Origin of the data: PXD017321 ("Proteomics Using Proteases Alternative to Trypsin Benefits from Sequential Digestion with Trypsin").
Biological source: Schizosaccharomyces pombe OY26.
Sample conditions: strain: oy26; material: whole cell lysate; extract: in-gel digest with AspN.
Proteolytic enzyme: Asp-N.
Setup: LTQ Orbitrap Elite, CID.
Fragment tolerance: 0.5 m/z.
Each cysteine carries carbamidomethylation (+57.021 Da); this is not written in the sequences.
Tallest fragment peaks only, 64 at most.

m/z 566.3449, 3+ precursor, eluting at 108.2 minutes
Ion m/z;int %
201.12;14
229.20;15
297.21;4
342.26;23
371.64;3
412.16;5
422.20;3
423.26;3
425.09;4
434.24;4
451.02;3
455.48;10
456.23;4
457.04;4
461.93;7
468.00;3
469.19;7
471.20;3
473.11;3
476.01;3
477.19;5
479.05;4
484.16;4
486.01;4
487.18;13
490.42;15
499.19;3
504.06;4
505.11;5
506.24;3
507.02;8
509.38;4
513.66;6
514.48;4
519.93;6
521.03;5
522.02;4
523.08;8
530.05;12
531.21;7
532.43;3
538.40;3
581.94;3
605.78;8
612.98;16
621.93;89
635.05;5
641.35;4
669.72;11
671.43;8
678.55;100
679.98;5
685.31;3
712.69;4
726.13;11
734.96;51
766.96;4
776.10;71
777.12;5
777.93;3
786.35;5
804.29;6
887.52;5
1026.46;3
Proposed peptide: DLLIINKTDLAKLVGA
ID confidence: very high
Mods: none | Monoisotopic mass: 1696.0135 Da | Precursor mass error: -0.4 ppm | Share of listed intensity explained: 68% | Backbone bonds with an ion: 8 of 15 | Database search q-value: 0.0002 | Protein: Uncharacterized urease accessory protein ureG-like (SPCPB16A4.05c, Q96WV0) | Location: 224-239 | Protein's organism: Schizosaccharomyces pombe | Measured neutral mass: 1696.013 Da
Ion assignments: 487.18 (y5), 671.43 (y7 +LA), 786.35 (y8 +D), 887.52 (y9 +T), 621.93 (y12++ +INK), 678.55 (y13++ +I), 734.96 (y14++ +L), 490.42 (y14+++), 229.20 (b2 +DL), 342.26 (b3 +L), 455.48 (b4 +I), 1026.46 (b9), 776.10 (b14++), 612.98 (y12-H2O++), 201.12 (a2), 669.72 (b12++ or y13-H2O++), 726.13 (y14-H2O++ or b13++)